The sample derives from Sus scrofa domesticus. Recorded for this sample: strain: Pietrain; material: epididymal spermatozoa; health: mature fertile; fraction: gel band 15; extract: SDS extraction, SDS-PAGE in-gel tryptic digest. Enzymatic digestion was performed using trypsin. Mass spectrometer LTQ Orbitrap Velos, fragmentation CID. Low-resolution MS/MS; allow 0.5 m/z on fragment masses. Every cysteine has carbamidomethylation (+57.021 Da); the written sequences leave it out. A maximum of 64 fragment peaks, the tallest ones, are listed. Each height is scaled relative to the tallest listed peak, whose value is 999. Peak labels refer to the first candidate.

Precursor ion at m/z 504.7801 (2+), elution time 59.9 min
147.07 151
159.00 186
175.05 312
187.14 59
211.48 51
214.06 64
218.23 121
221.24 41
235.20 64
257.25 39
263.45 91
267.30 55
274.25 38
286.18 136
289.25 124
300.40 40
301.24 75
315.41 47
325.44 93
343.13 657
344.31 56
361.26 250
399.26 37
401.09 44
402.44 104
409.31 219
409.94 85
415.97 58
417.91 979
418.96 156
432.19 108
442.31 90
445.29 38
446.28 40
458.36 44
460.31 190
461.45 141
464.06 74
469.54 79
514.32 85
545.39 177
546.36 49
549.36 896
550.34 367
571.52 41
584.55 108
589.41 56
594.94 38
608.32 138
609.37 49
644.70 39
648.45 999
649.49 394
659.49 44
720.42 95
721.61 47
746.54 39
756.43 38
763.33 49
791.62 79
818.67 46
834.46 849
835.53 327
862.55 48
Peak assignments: y2 = 218.23, y3 = 289.25, y4 = 402.44, y5 = 549.36, y6 = 648.45, y7 = 834.46, y7++ = 417.91, b2 = 175.05, b3 = 361.26, b4 = 460.31, b6 = 720.42, b7 = 791.62, b8 = 862.55, b3-H2O = 343.13, b4-H2O = 442.31, b5-H2O = 589.41, y1 or a2 = 147.07, imm W = 159.00, y5 isotope = 550.34, y6 isotope = 649.49, b6 isotope = 721.61, y7 isotope = 835.53
Candidate: SSWVFLAAK (99%)
Mods: none
Chemical formula: C49H73N11O12
Theoretical neutral mass: 1007.5440 Da
Precursor error: +1.6 ppm
Bonds covered: 7 of 8
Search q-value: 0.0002
Measured neutral mass: 1007.546 Da
Order taken from the database: none